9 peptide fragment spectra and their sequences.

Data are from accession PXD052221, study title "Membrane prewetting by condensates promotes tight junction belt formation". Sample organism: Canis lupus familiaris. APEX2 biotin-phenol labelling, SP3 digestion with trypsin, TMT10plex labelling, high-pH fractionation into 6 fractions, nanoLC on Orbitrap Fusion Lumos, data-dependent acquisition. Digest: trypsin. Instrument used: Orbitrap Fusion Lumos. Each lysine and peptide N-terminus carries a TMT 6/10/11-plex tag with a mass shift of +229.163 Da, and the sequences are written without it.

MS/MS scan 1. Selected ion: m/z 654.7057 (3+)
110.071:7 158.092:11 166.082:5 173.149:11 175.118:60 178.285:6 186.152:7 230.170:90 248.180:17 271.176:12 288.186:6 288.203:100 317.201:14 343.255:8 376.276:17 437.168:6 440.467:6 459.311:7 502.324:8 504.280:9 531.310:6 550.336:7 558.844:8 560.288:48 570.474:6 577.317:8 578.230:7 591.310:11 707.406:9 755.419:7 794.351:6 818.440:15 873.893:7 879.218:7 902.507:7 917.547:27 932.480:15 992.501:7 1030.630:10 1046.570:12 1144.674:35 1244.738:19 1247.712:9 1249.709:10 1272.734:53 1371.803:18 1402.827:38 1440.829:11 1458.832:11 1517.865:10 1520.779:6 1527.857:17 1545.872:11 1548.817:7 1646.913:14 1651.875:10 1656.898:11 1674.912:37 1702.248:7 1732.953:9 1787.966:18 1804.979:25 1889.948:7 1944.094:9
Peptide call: SQDKLNQVSSEIR (prob. 99%)
Bonds covered: 12 of 12
Taxon: Canis lupus
Annotation: y1-NH3 = 158.09, y1 = 175.12, tag ion = 230.17, y2-NH3 = 271.18, y2 = 288.20, b1 = 317.20, y4 = 504.28, b3 = 560.29, y5 = 591.31, y7 = 818.44, b4 = 917.55, y8 = 932.48, b5 = 1030.63, b6 = 1144.67, a7 = 1244.74, b7 = 1272.73, b8 = 1371.80, y10 = 1402.83, b9-H2O = 1440.83, b9 = 1458.83, y11 = 1517.87, b10-H2O = 1527.86, b10 = 1545.87, a11 = 1646.91, b11-H2O = 1656.90, b11 = 1674.91

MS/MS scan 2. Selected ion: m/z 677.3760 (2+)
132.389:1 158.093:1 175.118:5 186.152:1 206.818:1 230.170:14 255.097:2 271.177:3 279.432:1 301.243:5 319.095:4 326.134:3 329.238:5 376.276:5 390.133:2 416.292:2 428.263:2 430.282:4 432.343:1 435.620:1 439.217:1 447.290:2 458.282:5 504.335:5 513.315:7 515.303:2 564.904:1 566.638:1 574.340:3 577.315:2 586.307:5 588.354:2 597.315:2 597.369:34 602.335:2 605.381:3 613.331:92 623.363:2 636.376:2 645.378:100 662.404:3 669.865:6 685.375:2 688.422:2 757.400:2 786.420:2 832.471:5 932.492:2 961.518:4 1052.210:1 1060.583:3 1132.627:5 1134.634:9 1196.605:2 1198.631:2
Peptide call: VEGSM(ox)TQK (prob. 90%)
Bonds covered: 7 of 7
Taxon: Canis lupus
Annotation: tag ion = 230.17, a1 = 301.24, b1 = 329.24, y1 = 376.28, a2 = 430.28, b2 = 458.28, y2 = 504.34, b3 = 515.30, a4 = 574.34, y3-NH3 = 588.35, b4 = 602.34, y3 = 605.38, p-CH4SO 2+ = 645.38, b5-CH4SO = 685.38, y4-CH4SO = 688.42, b6-CH4SO = 786.42, y6-CH4SO = 832.47, y7-CH4SO = 961.52

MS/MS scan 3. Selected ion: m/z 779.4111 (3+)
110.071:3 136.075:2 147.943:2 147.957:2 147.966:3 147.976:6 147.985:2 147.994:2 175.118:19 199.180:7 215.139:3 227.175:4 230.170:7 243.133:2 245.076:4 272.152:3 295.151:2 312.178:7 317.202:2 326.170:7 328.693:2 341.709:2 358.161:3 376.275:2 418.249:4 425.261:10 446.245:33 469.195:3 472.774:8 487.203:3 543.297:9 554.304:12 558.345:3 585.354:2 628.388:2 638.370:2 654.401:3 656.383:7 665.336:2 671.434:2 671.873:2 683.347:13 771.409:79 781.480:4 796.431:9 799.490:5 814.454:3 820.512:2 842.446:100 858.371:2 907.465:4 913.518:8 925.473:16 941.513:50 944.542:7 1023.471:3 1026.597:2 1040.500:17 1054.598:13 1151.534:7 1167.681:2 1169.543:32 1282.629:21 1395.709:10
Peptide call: SEPLDAVLIEDELEELHR (prob. 99%)
Bonds covered: 17 of 17
Taxon: Canis lupus
Annotation: imm H = 110.07, y1 = 175.12, internal LI-CO = 199.18, internal IE-CO = 215.14, internal LI = 227.18, tag ion = 230.17, internal IE = 243.13, internal ED = 245.08, y2-NH3 = 295.15, y2 = 312.18, b1 = 317.20, internal PLD = 326.17, internal IED = 358.16, a2 = 418.25, y3 = 425.26, b2 = 446.25, internal IEDE = 487.20, b3 = 543.30, y4 = 554.30, a4 = 628.39, b4-H2O = 638.37, b4 = 656.38, y5-H2O = 665.34, y5 = 683.35, b5 = 771.41, y6 = 796.43, a6 = 814.45, b6 = 842.45, y7-H2O = 907.47, a7 = 913.52, y7 = 925.47, b7 = 941.51, y8-NH3 = 1023.47, a8 = 1026.60, y8 = 1040.50, b8 = 1054.60, y9-H2O = 1151.53, b9 = 1167.68, y9 = 1169.54, y10 = 1282.63, y11 = 1395.71

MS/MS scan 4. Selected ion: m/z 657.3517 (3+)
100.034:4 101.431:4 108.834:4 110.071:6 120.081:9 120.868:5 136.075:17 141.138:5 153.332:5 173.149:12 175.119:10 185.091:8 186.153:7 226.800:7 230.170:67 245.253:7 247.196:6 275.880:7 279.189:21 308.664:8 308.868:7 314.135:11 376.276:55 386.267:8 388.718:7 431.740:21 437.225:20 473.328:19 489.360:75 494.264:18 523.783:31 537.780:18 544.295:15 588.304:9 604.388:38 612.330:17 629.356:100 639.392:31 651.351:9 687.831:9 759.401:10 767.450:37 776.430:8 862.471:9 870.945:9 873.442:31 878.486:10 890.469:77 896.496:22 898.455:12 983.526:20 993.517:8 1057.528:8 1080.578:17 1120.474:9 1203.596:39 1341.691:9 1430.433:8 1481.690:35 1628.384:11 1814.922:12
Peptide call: RQDFNPSEYDLK (prob. 99%)
Bonds covered: 10 of 11
Taxon: Canis lupus
Annotation: imm F = 120.08, imm Y = 136.08, internal PS = 185.09, tag ion = 230.17, internal PSE = 314.14, y1 = 376.28, b1 = 386.27, b4 2+ = 388.72, b5-NH3 2+ = 437.23, y2 = 489.36, b6 2+ = 494.26, b7 2+ = 537.78, y3 = 604.39, b3-NH3 = 612.33, b3 = 629.36, p-H2O 3+ = 651.35, b4-NH3 = 759.40, y4 = 767.45, b4 = 776.43, a5 = 862.47, b5-NH3 = 873.44, y5-H2O = 878.49, b5 = 890.47, y5 = 896.50, y6 = 983.53, b7-NH3 = 1057.53, y7 = 1080.58, b8 = 1203.60, y9 = 1341.69, b10 = 1481.69

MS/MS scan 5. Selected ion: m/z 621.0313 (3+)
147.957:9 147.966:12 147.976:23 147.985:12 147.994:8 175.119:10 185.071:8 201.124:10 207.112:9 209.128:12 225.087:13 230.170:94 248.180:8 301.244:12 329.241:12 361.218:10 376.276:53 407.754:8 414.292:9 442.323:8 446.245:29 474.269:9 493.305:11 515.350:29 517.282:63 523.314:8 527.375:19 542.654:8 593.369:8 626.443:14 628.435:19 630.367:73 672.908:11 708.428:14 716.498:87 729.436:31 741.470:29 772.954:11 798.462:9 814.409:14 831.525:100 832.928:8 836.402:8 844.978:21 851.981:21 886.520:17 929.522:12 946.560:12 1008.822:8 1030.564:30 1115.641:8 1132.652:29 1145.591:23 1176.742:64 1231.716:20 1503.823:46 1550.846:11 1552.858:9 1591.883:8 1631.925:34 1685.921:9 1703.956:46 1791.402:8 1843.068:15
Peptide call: SEAIVSVDDAIRK (prob. 99%)
Bonds covered: 10 of 12
Annotation: tag ion = 230.17, y1 = 376.28, y5-NH3 2+ = 407.75, b2 = 446.25, y2-NH3 = 515.35, b3 = 517.28, y7 2+ = 523.31, y3-NH3 = 628.44, b4 = 630.37, y10 2+ = 672.91, y11 2+ = 708.43, y4 = 716.50, b5 = 729.44, y12 2+ = 772.95, b6-H2O = 798.46, y5 = 831.53, y6-NH3 = 929.52, y6 = 946.56, b8 = 1030.56, y8 = 1132.65, b9 = 1145.59, y9 = 1231.72

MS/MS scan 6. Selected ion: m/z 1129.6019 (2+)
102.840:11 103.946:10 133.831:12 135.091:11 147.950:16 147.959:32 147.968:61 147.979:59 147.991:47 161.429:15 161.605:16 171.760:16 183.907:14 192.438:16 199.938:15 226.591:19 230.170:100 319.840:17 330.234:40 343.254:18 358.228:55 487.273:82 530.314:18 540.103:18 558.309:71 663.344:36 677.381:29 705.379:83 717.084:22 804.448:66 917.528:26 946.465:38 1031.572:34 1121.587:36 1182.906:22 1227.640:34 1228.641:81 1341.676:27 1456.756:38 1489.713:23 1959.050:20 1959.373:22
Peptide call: QEAFVLNPAIGPEGLSGSSR (prob. 90%)
Bonds covered: 9 of 19
Annotation: tag ion = 230.17, a1 = 330.23, b1 = 358.23, b2 = 487.27, a3 = 530.31, b3 = 558.31, y7 = 663.34, a4 = 677.38, b4 = 705.38, b5 = 804.45, b6 = 917.53, y10 = 946.47, b7 = 1031.57, y13 = 1227.64, y14 = 1341.68

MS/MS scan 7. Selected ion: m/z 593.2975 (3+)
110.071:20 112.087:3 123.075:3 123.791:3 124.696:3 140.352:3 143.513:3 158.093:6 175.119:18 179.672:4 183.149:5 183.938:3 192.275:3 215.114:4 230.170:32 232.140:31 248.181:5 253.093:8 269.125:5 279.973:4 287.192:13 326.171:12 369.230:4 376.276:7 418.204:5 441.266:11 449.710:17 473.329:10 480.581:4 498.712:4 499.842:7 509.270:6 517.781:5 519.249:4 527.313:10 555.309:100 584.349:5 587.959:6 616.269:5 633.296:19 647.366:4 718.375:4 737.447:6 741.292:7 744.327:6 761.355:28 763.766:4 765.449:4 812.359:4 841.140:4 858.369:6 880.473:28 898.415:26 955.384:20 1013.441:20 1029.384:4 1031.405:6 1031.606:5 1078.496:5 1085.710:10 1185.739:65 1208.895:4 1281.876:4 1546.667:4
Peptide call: GPGNPLDHQNTNER (prob. 99%)
Bonds covered: 10 of 13
Taxon: Canis lupus
Annotation: imm H = 110.07, imm R-NH3 = 112.09, y1-NH3 = 158.09, y1 = 175.12, tag ion = 230.17, internal DH = 253.09, internal PGN = 269.13, b1 = 287.19, internal PLD = 326.17, y3 = 418.20, b3 = 441.27, y7 2+ = 449.71, y8-NH3 2+ = 498.71, b8 2+ = 509.27, y4 = 519.25, a4 = 527.31, b4 = 555.31, y5-NH3 = 616.27, y5 = 633.30, a6 = 737.45, y6-NH3 = 744.33, y6 = 761.36, b6 = 765.45, b7 = 880.47, y7 = 898.42, y8 = 1013.44

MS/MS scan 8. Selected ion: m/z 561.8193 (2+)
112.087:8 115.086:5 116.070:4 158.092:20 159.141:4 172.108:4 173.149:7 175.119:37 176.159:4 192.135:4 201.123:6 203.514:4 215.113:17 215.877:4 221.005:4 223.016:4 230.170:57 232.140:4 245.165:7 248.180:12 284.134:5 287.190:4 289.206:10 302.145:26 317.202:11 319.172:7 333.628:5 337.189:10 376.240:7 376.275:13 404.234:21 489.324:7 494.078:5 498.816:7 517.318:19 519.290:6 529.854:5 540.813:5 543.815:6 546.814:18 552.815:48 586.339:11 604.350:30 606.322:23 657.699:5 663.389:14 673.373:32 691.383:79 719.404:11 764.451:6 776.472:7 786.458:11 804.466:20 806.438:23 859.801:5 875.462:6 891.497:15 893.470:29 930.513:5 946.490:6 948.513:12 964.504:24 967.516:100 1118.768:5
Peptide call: SSISSISGR (prob. 99%)
Bonds covered: 8 of 8
Annotation: imm R-NH3 = 112.09, y1-NH3 = 158.09, y1 = 175.12, internal SI = 201.12, y2-NH3 = 215.11, tag ion = 230.17, y2 = 232.14, a1 = 289.21, y3-NH3 = 302.15, b1 = 317.20, y3 = 319.17, a2 = 376.24, b2 = 404.23, a3 = 489.32, b3 = 517.32, y5 = 519.29, p-H2O 2+ = 552.82, b4-H2O = 586.34, b4 = 604.35, y6 = 606.32, a5 = 663.39, b5-H2O = 673.37, b5 = 691.38, y7 = 719.40, a6 = 776.47, b6-H2O = 786.46, b6 = 804.47, y8 = 806.44, b7 = 891.50, b8-H2O = 930.51, b8 = 948.51

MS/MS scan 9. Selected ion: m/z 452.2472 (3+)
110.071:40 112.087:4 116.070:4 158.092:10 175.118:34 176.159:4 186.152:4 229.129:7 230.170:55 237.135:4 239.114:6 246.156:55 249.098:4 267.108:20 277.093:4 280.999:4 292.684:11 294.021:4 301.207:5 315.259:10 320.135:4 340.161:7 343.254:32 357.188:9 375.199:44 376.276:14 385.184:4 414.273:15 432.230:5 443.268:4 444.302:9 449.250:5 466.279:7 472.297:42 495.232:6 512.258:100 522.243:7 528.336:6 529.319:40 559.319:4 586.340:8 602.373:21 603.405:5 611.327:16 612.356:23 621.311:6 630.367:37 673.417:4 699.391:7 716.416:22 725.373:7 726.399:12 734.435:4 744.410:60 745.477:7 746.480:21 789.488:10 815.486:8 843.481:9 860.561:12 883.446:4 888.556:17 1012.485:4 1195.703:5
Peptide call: LEGTNVHEAR (prob. 99%)
Bonds covered: 9 of 9
Taxon: Canis lupus
Annotation: imm H = 110.07, imm R-NH3 = 112.09, y1-NH3 = 158.09, y1 = 175.12, y2-NH3 = 229.13, tag ion = 230.17, internal VH = 237.14, internal HE-CO = 239.11, y2 = 246.16, internal HE-H2O = 249.10, internal HE = 267.11, a1 = 315.26, b1 = 343.25, y3-H2O = 357.19, y3 = 375.20, a2 = 444.30, b2 = 472.30, y4-NH3 = 495.23, y4 = 512.26, b3 = 529.32, a4 = 602.37, y5 = 611.33, b4-H2O = 612.36, b4 = 630.37, a5 = 716.42, y6 = 725.37, b5-H2O = 726.40, b5 = 744.41, a6 = 815.49, b6 = 843.48, y8 = 883.45, y9 = 1012.49